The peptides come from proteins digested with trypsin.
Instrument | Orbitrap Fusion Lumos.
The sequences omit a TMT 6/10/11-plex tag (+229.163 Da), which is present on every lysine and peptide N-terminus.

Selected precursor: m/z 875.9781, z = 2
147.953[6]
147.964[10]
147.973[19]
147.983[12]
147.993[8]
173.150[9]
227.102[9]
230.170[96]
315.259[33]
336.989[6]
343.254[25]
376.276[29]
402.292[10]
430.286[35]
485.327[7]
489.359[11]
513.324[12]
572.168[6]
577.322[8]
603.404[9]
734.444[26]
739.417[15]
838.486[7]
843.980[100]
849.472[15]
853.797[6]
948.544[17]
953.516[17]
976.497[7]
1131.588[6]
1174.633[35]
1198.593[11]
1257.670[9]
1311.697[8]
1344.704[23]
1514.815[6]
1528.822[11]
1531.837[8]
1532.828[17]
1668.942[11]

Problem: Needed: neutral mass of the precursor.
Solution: Multiplying (m/z − 1.00728) by 2 gives a neutral mass of 1749.942 Da.

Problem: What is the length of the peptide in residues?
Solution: It contains 11 residues.

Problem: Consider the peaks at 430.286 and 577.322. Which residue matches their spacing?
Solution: Subtraction gives 147.036, which matches the residue mass of methionine (M) with oxidation (147.035).

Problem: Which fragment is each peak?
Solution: y1 +K = 376.276; y2 +L = 489.359; y3 +N = 603.404; y4 +M = 734.444; y5 +D = 849.472; y6 +V = 948.544; y8 +PE = 1174.633; b1 +I = 343.254; b2 +S = 430.286; b3 +M[Oxidation] = 577.322; y9-CH4SO = 1257.670; y10-CH4SO = 1344.704; b3-CH4SO = 513.324; b5-CH4SO = 739.417; b6-CH4SO = 838.486; b7-CH4SO = 953.516; b9-CH4SO = 1198.593; a1 = 315.259; a2 = 402.292; precursor-CH4SO^2 = 843.980; cleaved tag = 230.170

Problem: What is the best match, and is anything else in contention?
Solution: ISM[Oxidation]PEVDMNLK
Reliability: 0.99

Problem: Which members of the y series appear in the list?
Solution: y1, y2, y3, y4, y5, y6 and y8.